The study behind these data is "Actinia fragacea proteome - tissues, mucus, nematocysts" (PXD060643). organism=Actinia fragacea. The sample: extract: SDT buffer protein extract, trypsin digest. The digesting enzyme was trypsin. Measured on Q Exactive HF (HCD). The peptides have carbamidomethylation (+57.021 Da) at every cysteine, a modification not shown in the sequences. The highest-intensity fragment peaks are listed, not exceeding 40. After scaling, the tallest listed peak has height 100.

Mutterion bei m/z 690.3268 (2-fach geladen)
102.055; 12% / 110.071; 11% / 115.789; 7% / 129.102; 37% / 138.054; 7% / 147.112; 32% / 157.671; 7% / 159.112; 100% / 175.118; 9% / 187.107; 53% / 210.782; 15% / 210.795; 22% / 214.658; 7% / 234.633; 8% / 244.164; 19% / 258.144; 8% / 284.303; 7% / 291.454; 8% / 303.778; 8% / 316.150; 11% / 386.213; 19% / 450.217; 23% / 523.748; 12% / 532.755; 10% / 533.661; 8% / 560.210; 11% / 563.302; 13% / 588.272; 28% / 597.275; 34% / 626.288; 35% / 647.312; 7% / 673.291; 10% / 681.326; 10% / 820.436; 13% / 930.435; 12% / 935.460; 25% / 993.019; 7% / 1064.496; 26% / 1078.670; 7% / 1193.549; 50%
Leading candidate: SVEEDEKISSEK
ID confidence: 99%
Modified residues: none; Matched intensity: 70%; Bond coverage: 7 of 11; Protein: Ankyrin repeat domain-containing protein 36B-like (LOC116300812, A0A6P8IFX8); Location: 430-441
Peak annotations:
102.055; 12% imm(E) / 110.071; 11% ? / 115.789; 7% ? / 129.102; 37% y1-H2O / 138.054; 7% ? / 147.112; 32% y1 / 157.671; 7% ? / 159.112; 100% a2 / 175.118; 9% ? / 187.107; 53% b2 / 210.782; 15% ? / 210.795; 22% ? / 214.658; 7% ? / 234.633; 8% ? / 244.164; 19% ? / 258.144; 8% y2-H2O / 284.303; 7% ? / 291.454; 8% ? / 303.778; 8% ? / 316.150; 11% b3 / 386.213; 19% ? / 450.217; 23% y4 / 523.748; 12% y9-H2O(2+) / 532.755; 10% y9(2+) / 533.661; 8% ? / 560.210; 11% b5 / 563.302; 13% y5 / 588.272; 28% y10-H2O(2+) / 597.275; 34% y10(2+) / 626.288; 35% ? / 647.312; 7% ? / 673.291; 10% ? / 681.326; 10% p-H2O(2+) / 820.436; 13% y7 / 930.435; 12% b8 / 935.460; 25% y8 / 993.019; 7% ? / 1064.496; 26% y9 / 1078.670; 7% ? / 1193.549; 50% y10